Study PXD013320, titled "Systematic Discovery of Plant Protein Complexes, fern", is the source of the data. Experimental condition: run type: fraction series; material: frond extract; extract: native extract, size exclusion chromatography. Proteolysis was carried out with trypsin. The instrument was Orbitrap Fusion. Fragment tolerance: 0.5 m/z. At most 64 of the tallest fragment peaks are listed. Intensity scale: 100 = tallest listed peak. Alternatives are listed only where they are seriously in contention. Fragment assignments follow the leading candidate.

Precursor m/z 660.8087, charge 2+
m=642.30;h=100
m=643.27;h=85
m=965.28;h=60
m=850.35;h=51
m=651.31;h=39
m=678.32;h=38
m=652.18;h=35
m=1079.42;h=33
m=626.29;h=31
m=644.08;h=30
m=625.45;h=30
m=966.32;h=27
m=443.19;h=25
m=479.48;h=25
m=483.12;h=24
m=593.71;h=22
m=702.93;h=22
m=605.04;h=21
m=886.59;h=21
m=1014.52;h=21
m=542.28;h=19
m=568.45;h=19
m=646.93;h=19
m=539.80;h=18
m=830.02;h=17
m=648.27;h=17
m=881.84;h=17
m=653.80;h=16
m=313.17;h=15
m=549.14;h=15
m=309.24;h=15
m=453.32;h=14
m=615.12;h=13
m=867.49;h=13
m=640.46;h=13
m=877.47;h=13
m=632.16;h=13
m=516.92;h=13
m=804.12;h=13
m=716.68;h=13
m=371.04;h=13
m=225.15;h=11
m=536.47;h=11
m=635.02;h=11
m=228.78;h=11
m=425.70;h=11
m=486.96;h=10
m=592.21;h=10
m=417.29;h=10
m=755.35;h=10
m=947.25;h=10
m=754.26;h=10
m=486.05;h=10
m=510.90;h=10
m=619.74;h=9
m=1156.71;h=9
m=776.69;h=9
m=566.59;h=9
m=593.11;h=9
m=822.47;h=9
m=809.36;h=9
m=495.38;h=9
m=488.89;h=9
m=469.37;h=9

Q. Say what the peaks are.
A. 549.14 -> y4, 678.32 -> y5, 850.35 -> y7, 425.70 -> y7^2+, 965.28 -> y8, 539.80 -> y9^2+, 225.15 -> b2-18, 453.32 -> b4-18, 754.26 -> b7-18, 1014.52 -> b9-18, 443.19 -> a4, 651.31 -> precursor-18^2+, 966.32 -> y8 13C

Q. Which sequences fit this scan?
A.
#1 ELIDGDEIM(+15.99)NR 0.99

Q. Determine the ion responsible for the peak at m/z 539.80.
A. The peak at m/z 539.80 belongs to y9^2+, i.e. the last 9 residues (IDGDEIMNR), charge 2+.

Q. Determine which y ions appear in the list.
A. y4, y5, y7, y8 and y9.

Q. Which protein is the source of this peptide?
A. Uncharacterized protein (KP509_34G055000, A0A8T2QK62), residues 5605 to 5615.

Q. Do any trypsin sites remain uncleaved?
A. None.